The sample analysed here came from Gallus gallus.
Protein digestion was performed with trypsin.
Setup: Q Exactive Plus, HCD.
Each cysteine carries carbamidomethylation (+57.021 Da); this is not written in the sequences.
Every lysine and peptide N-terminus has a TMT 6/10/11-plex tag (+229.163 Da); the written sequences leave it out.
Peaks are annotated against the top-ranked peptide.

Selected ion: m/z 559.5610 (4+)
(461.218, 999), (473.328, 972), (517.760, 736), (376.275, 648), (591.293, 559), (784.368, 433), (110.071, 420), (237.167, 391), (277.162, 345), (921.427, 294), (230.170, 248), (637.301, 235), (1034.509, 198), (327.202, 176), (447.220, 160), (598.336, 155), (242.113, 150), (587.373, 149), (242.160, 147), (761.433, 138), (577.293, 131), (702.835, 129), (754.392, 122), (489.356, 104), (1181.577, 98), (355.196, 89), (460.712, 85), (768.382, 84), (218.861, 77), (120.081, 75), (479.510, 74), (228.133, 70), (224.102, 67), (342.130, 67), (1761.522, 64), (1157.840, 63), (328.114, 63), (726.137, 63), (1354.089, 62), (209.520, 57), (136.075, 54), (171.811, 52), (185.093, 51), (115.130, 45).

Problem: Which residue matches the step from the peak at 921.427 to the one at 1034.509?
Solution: The residue matching the gap of 113.082 is leucine or isoleucine (L/I), residue mass 113.084.

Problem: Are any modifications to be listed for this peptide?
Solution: The answer is no.

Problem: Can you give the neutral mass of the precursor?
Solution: 2234.215 Da, calculated as (m/z − 1.00728) × 4.

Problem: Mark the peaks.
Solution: y1 at 376.275, y2 at 473.328, y2^2 at 237.167, y3 at 587.373, b3 at 637.301, b4 at 784.368, b5 at 921.427, b5^2 at 461.218, b6 at 1034.509, b6^2 at 517.760, b7 at 1181.577, b7^2 at 591.293, b11^2 at 768.382, b10-H2O^2 at 702.835, internal PS at 185.093, internal PSG-H2O at 224.102, internal IN at 228.133, internal PSG at 242.113, internal PSGI at 355.196, imm H at 110.071, imm F at 120.081, imm Y at 136.075, tag ion at 230.170

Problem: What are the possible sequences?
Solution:
1. EYDFHLFPSGIINPK (almost certain)

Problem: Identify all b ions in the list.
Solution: b3, b4, b5, b6, b7 and b11.